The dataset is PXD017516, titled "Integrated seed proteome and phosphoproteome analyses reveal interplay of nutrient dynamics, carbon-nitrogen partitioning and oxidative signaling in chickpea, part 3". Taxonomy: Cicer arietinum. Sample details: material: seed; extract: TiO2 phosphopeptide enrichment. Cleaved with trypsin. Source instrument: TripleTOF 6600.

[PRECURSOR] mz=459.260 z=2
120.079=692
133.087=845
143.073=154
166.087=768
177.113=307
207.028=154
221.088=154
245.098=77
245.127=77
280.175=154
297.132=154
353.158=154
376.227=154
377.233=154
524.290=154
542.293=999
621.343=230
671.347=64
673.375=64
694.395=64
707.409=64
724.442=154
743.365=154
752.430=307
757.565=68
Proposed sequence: FPPSLPLF
Confidence: 80%
Observed mass: 916.505 Da
Matched peaks: 166.087 = y1, 376.227 = y3, 245.127 = b2, 542.293 = b5, 752.430 = b7, 524.290 = b5-H2O, 621.343 = b6-H2O, 120.079 = imm(F)